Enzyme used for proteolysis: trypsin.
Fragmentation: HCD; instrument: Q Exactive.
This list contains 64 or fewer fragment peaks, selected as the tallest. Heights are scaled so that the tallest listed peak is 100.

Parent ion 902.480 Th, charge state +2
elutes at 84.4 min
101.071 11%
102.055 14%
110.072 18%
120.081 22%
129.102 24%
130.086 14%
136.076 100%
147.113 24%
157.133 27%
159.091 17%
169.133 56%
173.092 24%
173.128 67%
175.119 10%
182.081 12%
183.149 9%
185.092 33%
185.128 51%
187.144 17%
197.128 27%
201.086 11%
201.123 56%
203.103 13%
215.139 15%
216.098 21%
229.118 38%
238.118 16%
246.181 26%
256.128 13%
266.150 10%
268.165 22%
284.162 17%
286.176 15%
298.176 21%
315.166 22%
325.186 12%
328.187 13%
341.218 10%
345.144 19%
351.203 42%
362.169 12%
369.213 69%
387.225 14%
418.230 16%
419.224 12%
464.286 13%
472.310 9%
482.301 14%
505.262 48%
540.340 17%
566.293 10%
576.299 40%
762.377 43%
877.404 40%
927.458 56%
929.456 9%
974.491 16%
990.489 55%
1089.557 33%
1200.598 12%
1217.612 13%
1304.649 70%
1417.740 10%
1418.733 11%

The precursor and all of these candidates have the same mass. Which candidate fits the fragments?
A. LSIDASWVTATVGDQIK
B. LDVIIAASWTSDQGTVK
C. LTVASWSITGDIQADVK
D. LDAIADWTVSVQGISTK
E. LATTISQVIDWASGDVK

Option E.

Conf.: 99%
Peak assignments: Imm-Q (101.071), y1-H2O (129.102), y1-NH3 (130.086), y1 (147.113), a2 (157.133), Imm-W (159.091), int. AT (173.092), int. IS-CO (173.128), int. TT-H2O (185.092), b2 (185.128), int. TI-CO (187.144), int. TI-H2O (197.128), int. IS (201.123), int. TT (203.103), int. TI (215.139), int. SQ (216.098), int. ID (229.118), y2 (246.181), b3-H2O (268.165), b3 (286.176), int. SQV (315.166), int. VID (328.187), int. QVI (341.218), b4-H2O (369.213), b4 (387.225), y4 (418.230), b5-H2O (482.301), y5 (505.262), y6 (576.299), y7 (762.377), y8 (877.404), y9 (990.489), y10 (1089.557), y11-NH3 (1200.598), y11 (1217.612), y12 (1304.649), y13 (1417.740), y13 isotope (1418.733)